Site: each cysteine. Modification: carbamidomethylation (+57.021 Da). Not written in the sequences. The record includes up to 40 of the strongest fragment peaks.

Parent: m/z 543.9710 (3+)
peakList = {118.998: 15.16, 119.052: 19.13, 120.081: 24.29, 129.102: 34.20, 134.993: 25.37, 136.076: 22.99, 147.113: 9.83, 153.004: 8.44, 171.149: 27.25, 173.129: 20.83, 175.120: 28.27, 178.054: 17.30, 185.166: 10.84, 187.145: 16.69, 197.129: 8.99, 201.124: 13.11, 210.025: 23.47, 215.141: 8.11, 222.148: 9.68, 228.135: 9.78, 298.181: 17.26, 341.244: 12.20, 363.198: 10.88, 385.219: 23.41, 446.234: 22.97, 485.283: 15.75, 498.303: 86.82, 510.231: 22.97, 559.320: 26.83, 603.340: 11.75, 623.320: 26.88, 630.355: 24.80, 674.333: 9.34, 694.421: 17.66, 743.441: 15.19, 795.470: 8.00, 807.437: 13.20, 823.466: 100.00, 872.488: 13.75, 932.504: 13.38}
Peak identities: 823.47 is b7, 498.30 is b4, 175.12 is y1, 623.32 is y5, 559.32 is y5-CH4SO, 630.36 is y6-CH4SO, 385.22 is b3, 446.23 is y4-CH4SO, 510.23 is y4, 694.42 is b6, 298.18 is b5^2, 743.44 is y7-CH4SO, 872.49 is y8-CH4SO, 807.44 is y7, 363.20 is y3, 197.13 is PV internal, 795.47 is a7
Best candidate: RIDIPVELALM[Oxidation]TSR [99%]
Elemental formula: C70H124N20O22S
Monoisotopic mass: 1628.8920 Da
Backbone bonds with an ion: 9 of 13
Species: Saccharomyces cerevisiae
Observed mass: 1628.891 Da

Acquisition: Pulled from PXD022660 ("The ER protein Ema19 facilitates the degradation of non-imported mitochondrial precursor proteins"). Organisms in this study: Chlamydomonas reinhardtii and Saccharomyces cerevisiae. Experimental condition: material: cell lysate; medium: full medium with 2% glucose; extract: GFP-Trap co-immunoprecipitation, on-bead tryptic digest. The peptides come from proteins digested with trypsin. The instrument was Q Exactive HF. The peak lists were processed by MaxQuant, which moves fragments of known charge to their 1+ m/z.